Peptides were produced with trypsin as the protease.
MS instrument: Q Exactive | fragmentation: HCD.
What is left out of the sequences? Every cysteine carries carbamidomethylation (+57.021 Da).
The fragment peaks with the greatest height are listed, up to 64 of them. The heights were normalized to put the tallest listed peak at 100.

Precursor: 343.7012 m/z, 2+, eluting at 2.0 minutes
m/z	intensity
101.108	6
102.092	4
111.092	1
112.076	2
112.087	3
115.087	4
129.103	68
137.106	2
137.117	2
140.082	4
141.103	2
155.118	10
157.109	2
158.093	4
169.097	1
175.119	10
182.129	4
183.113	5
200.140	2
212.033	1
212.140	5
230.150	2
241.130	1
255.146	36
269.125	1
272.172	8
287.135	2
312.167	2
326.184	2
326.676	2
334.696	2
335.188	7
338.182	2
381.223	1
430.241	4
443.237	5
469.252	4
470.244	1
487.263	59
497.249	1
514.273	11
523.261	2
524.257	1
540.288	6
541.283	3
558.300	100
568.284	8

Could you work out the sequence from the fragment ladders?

Precursor: m/z 343.7012; charge: 2+; neutral mass: 685.388 Da.

y-ion series, C-terminus onward, starting at 19.018 (water plus a proton):
y1 175.119: +156.101 = R
y2 272.172: +97.053 = P
y4 430.241: +158.069 = possibly A + S, or G + T (order not shown)
y5 487.263: +57.022 = G
y6 558.300: +71.037 = A
Going from the last y ion to the whole peptide (MH+): 128.10 = K

Reading, N- to C-terminus: KAG(158.069 Da)PR (unresolved stretches are given as masses).

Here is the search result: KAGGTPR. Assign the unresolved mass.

GT accounts for the 158.069 gap (calc. 158.069).
The whole peptide comes to 685.387 Da, against 685.388 measured.

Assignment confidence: 0.98
Fragment ions:
mz,ion
175.12,y1
272.17,y2
430.24,y4
487.26,y5
558.30,y6
200.14,b2
157.11,y1-H2O
158.09,y1-NH3
255.15,y2-NH3
469.25,y5-H2O
540.29,y6-H2O
182.13,b2-H2O
183.11,b2-NH3
101.11,a1
334.70,parent-H2O++
335.19,parent-NH3++
287.14,internal AGGT
112.09,imm(R-NH3)